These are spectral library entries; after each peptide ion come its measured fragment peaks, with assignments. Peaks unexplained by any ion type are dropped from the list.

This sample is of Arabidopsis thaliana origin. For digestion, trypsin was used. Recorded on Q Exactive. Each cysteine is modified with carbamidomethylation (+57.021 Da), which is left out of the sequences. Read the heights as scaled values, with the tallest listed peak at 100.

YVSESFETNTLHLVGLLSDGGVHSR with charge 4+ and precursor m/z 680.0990
(120.082, 14) imm. F
(136.076, 96) imm. Y
(143.118, 8) GL-CO internal
(171.114, 4) GL internal
(175.119, 5) y1
(187.109, 5) VS internal
(189.088, 25) SE-CO internal
(199.073, 4) SE-H2O internal
(200.109, 3) y3++
(207.114, 15) SF-CO internal
(217.083, 27) SE internal
(235.110, 6) SF internal
(235.145, 100) a2
(251.152, 6) LH internal
(262.152, 6) y2
(263.140, 24) b2
(277.120, 4) FE internal
(286.104, 11) SES-H2O internal
(304.115, 11) SES internal
(306.666, 8) y6++
(350.173, 5) b3
(399.212, 10) y3
(407.695, 5) y8++
(464.237, 4) y9++
(555.306, 5) y5
(612.324, 35) y6
(723.898, 7) y14++
(727.352, 16) y7
(796.374, 3) y8-H2O
(814.385, 47) y8
(887.985, 4) y17++
(927.470, 18) y9
(938.513, 11) y18++
(994.020, 4) y19-H2O++
(1003.027, 9) y19++
(1040.561, 5) y10
(1076.569, 5) y20++
(1079.566, 3) y11-H2O
(1097.576, 30) y11
(1111.565, 4) y21-NH3++
(1120.086, 12) y21++
(1196.640, 15) y12
(1309.734, 10) y13
(1446.791, 7) y14
How sure: 99%

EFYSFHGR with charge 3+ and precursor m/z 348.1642
(120.082, 83) imm. F
(136.076, 100) imm. Y
(158.093, 9) y1-NH3
(175.120, 39) y1
(185.104, 28) y3++
(207.114, 27) SF-CO internal
(223.109, 8) YS-CO internal
(232.142, 20) y2
(235.108, 4) SF internal
(249.125, 6) a2
(251.104, 7) YS internal
(258.639, 13) y4++
(285.135, 4) FH internal
(302.155, 21) y5++
(352.173, 4) y3-NH3
(369.201, 40) y3
(375.177, 3) y6-NH3++
(383.687, 8) y6++
(516.271, 19) y4
(586.276, 4) y5-NH3
(603.303, 31) y5
How sure: 99%

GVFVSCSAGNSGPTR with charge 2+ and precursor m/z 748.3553
(120.082, 73) imm. F
(129.103, 14) a2
(133.043, 1) imm. C(cam)
(157.098, 9) b2
(175.120, 7) y1
(187.109, 4) VS internal
(199.109, 1) PT internal
(216.099, 1) SAG internal
(219.150, 19) VF-CO internal
(247.146, 8) VF internal
(248.071, 3) SC internal
(259.145, 13) y2-NH3
(304.167, 50) b3
(334.178, 4) FVS internal
(356.193, 1) y3-NH3
(373.220, 4) y3
(375.241, 5) a4
(403.235, 4) b4
(413.215, 1) y4-NH3
(430.243, 9) y4
(490.265, 3) b5
(503.725, 1) y10++
(517.276, 9) y5
(631.320, 7) y6
(671.321, 2) y7-NH3
(688.342, 26) y7
(759.381, 17) y8
(829.385, 2) y9-NH3
(846.412, 35) y9
(989.414, 3) y10-NH3
(1006.443, 31) y10
(1075.474, 6) y11-H2O
(1076.457, 7) y11-NH3
(1093.475, 100) y11
(1192.542, 20) y12
(1339.602, 6) y13
How sure: 99%

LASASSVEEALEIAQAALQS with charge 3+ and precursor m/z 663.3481
(157.135, 83) a2
(185.130, 89) b2
(200.104, 67) AQ internal
(215.140, 9) LE-CO internal
(216.100, 100) y2-H2O
(217.083, 85) y2-NH3
(234.110, 48) y2
(242.151, 51) LQ internal
(243.136, 35) LE internal
(256.167, 27) AAL internal
(259.094, 8) EE internal
(271.143, 63) AQA internal
(272.163, 10) b3
(313.187, 48) IAQ internal
(325.189, 10) b4-H2O
(329.183, 11) y3-H2O
(342.180, 32) AQAA internal
(347.195, 13) y3
(384.228, 37) IAQA internal
(400.223, 9) y4-H2O
(598.324, 27) b7-H2O
(616.336, 25) b7
(671.331, 8) y7-NH3
(745.381, 18) b8
(856.407, 28) b9-H2O
(874.413, 48) b9
(927.451, 44) b10-H2O
(945.459, 61) b10
(1040.526, 11) b11-H2O
(1058.540, 12) b11
(1169.568, 33) b12-H2O
(1187.581, 72) b12
How sure: 99%

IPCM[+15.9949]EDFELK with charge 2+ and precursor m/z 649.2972
(120.082, 73) imm. F
(129.103, 100) y1-H2O
(130.087, 44) y1-NH3
(147.114, 78) y1
(183.150, 26) a2
(211.144, 19) b2
(260.198, 67) y2
(371.231, 9) y3-H2O
(534.169, 9) PCM[+15.9949]E internal
(536.307, 30) y4
(544.226, 9) y8++
(592.755, 97) y9++
(780.383, 23) y6
(863.414, 28) y7-CH4SO
(927.410, 27) y7
(1023.446, 32) y8-CH4SO
(1038.387, 10) b8
(1087.441, 23) y8
(1184.491, 9) y9
How sure: 99%

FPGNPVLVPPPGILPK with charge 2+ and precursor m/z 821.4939
(120.082, 14) imm. F
(129.103, 24) y1-H2O
(130.087, 8) y1-NH3
(147.113, 12) y1
(226.156, 8) y2-H2O
(244.166, 31) y2
(245.130, 10) b2
(269.127, 15) PGN internal
(310.213, 9) PVL internal
(349.189, 4) PPPG internal
(388.199, 4) a4
(409.282, 4) PVLV internal
(416.195, 20) b4
(462.272, 12) PPPGI internal
(465.245, 4) PGNPV internal
(478.303, 4) PPGIL internal
(575.360, 29) PPPGIL internal
(578.330, 7) PGNPVL internal
(624.409, 7) y6
(721.461, 13) y7
(818.518, 100) y8
(824.469, 23) b8
(917.590, 14) y9
(1226.782, 11) y12
How sure: 99%